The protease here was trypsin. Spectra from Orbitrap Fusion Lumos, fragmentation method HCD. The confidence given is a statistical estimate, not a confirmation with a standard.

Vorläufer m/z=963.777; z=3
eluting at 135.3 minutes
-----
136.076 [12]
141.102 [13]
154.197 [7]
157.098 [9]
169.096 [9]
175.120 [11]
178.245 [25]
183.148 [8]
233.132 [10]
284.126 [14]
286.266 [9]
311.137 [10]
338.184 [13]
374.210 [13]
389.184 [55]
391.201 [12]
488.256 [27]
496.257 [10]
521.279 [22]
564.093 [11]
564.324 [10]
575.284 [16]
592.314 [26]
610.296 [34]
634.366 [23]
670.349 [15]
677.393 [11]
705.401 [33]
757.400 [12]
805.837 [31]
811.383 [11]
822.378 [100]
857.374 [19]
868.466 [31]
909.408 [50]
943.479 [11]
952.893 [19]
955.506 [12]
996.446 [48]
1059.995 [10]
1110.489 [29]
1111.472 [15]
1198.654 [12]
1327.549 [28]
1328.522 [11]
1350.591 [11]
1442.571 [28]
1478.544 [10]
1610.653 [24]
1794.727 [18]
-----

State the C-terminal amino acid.
Arginine [R].

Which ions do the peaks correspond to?
175.12: y1
338.18: y2
496.26: y4
610.30: y5
822.38: y7
909.41: y8
996.45: y9
1110.49: y10
1327.55: y12
1442.57: y13
1610.65: y15
805.84: y15++
1794.73: y17
169.10: b2
592.31: b5
705.40: b6
868.47: b7
952.89: y18-H2O++
141.10: a2
564.32: a5
284.13: int PAD
374.21: int PIY
391.20: int YVQ
488.26: int YVQP
521.28: int PIYF
634.37: int PIYFI
136.08: immonium Y

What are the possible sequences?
{"APIYFIYVQPSPADGC(cam)NSSPDNSAYR": 0.99}

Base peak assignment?
The ion y7 gives the peak at m/z 822.378; it corresponds to the last 7 residues (PDNSAYR), charge 1+.

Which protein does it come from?
Protein irg-7 (irg-7, A0A131MBU3), residues 549 to 574.